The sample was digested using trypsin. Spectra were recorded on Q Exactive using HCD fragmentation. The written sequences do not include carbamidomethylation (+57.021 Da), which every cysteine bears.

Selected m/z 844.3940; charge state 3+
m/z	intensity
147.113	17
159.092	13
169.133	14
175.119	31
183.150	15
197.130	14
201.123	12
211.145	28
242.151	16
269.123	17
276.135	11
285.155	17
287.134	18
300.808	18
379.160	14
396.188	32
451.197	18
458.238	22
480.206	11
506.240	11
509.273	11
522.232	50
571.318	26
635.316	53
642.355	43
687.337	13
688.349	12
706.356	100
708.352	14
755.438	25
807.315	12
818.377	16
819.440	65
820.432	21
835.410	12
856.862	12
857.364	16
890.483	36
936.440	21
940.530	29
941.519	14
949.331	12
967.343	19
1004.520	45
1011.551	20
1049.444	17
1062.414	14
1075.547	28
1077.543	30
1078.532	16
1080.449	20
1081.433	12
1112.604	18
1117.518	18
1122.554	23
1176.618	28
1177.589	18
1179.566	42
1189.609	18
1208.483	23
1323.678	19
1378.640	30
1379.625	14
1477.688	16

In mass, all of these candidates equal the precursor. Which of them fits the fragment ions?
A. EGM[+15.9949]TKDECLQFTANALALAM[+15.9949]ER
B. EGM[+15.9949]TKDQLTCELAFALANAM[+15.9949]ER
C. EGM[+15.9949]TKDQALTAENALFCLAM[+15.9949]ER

A
How many b and y ions match? 16 for A, 3 for B and 4 for C.

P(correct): 99%
Ion assignments: y1 at 175.119, y3 at 451.197, y4 at 522.232, y5 at 635.316, y6 at 706.356, y7 at 819.440, y8 at 890.483, y9 at 1004.520, y10 at 1075.547, y11 at 1176.618, y12 at 1323.678, b7 at 807.315, b8 at 967.343, b9 at 1080.449, b10 at 1208.483, b15^2+ at 856.862, y2-17 at 287.134, y4-64 at 458.238, y5-64 at 571.318, y6-64 at 642.355, y6-18 at 688.349, y7-64 at 755.438, y10-64 at 1011.551, y11-64 at 1112.604, b8-18 at 949.331, b9-18 at 1062.414, int. LQ at 242.151, int. QF at 276.135, b15^2+ isotope at 857.364